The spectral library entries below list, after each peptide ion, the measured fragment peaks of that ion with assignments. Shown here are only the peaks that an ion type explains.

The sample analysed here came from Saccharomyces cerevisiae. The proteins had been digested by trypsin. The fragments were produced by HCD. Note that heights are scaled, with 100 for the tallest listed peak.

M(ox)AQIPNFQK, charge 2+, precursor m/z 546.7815
101.071 28 imm(Q)
120.081 11 imm(F)
129.103 9 y1-18
130.086 5 y1-17
147.113 11 y1
155.082 4 b2-64
172.109 2 int. AQ-28
191.086 38 a2
200.105 3 int. AQ
212.104 15 int. PN
219.081 24 b2
257.162 5 y2-18
258.145 8 y2-17
275.172 7 y2
276.135 3 int. FQ
283.141 13 b3-64
317.173 4 y5^2
330.114 3 b3-17
347.140 42 b3
359.172 12 int. PNF
396.228 4 b4-64
422.242 13 y3
432.230 4 a4
460.223 5 b4
487.232 13 int. PNFQ
514.782 7 precursor-64^2
519.260 2 y4-17
536.286 8 y4
607.325 3 b6-64
616.309 9 y5-17
633.338 100 y5
746.422 23 y6
857.454 10 y7-17
874.486 7 y7
945.520 6 y8
ID confidence: 99%

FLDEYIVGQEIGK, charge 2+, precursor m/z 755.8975
120.081 100 imm(F)
129.103 20 y1-18
136.076 26 imm(Y)
147.113 10 y1
204.135 10 y2
233.166 47 a2
261.160 18 b2
315.131 9 int. GQE
317.218 9 y3
376.190 11 b3
408.144 11 int. DEY
414.198 5 int. VGQE
521.230 7 int. LDEY
631.347 37 y6
668.301 6 b5
730.415 32 y7
843.500 17 y8
1006.565 6 y9
1250.625 18 y11
ID confidence: 99%